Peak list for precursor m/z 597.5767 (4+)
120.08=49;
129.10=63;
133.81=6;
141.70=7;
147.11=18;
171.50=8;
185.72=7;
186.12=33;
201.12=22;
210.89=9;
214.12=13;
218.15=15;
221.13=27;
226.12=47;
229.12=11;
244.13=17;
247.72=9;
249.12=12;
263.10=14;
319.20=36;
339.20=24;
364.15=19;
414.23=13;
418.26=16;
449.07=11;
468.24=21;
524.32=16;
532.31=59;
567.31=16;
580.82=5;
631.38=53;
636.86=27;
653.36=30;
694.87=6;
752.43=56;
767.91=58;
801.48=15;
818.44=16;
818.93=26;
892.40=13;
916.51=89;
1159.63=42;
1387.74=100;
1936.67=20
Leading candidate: GKPQIEVTFDIDKN[Deamidated]GIVNVTAK
Match probability: 0.99
Competing matches: -
Mods: deamidation on N14
Formula: C106H175N27O35
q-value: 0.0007
Protein's organism: Staphylococcus aureus
Observed mass: 2386.278 Da
Order not shown by the fragments: G1-K2, P3-I5, D12-K13, G15-I16
Ions assigned:
m/z 120.08: F immonium
m/z 129.10: y1-H2O
m/z 147.11: y1
m/z 186.12: b2
m/z 201.12: y2-NH3
m/z 214.12: int. VN
m/z 218.15: y2
m/z 221.13: int. TF-CO
m/z 226.12: int. PQ
m/z 229.12: int. EV
m/z 244.13: int. DK
m/z 249.12: int. TF
m/z 263.10: int. FD
m/z 319.20: y3
m/z 339.20: int. PQI
m/z 364.15: int. TFD
m/z 414.23: int. KN[Deamidated]GI
m/z 418.26: y4
m/z 468.24: int. PQIE
m/z 524.32: b5
m/z 532.31: y5
m/z 567.31: int. PQIEV
m/z 631.38: y6
m/z 636.86: y12++
m/z 653.36: b6
m/z 752.43: b7
m/z 767.91: y14++
m/z 801.48: y8
m/z 818.44: y15++
m/z 916.51: y9
m/z 1159.63: y11
m/z 1387.74: y13

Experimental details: The specimen is from Staphylococcus aureus. The protease used was trypsin. Instrument: Orbitrap Fusion Lumos.